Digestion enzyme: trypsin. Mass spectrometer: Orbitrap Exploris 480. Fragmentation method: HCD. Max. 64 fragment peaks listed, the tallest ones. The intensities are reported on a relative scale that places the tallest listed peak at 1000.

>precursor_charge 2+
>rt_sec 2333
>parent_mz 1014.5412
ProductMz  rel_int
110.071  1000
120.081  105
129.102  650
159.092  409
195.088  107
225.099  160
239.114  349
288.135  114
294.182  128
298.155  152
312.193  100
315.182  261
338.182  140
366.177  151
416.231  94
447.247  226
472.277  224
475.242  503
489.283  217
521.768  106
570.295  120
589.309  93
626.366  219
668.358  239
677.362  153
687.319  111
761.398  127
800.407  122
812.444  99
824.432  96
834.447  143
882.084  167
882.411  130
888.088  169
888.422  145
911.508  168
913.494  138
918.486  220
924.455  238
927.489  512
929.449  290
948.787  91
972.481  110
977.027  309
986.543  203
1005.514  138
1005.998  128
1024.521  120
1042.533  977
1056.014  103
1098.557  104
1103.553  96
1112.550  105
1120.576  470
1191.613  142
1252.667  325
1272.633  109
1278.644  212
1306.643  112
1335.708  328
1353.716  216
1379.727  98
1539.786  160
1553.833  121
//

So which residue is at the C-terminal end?
Glycine, written G.

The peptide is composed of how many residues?
A total of 17 residues.

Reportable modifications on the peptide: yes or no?
No modification to report.

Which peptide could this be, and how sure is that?
HSLHPDIEIPITWKWVG
How sure: almost certain, 99%
Not ruled out: none

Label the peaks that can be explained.
Imm-H = 110.07, Imm-W = 159.09, b2 = 225.10, internal TW = 288.14, internal PIT-H2O = 294.18, internal PIT = 312.19, internal WK = 315.18, b3 = 338.18, internal TWK = 416.23, a4 = 447.25, b4 = 475.24, y4 = 489.28, b9^2+ = 521.77, b10^2+ = 570.30, internal PITWK = 626.37, b12-H2O^2+ = 668.36, b12^2+ = 677.36, b6 = 687.32, b13-H2O^2+ = 761.40, b7 = 800.41, internal PITWKW = 812.44, b14^2+ = 834.45, b15-H2O^2+ = 918.49, b15^2+ = 927.49, b8 = 929.45, b16^2+ = 977.03, y8 = 986.54, b9-H2O = 1024.52, b9 = 1042.53, b11 = 1252.67, b12-H2O = 1335.71, b12 = 1353.72, b13 = 1539.79, y13 = 1553.83

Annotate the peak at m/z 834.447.
At m/z 834.447 the ion is b14^2+, which denotes the first 14 residues (HSLHPDIEIPITWK), charge 2+.

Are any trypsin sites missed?
No cut occurred after K14, so the count is 1.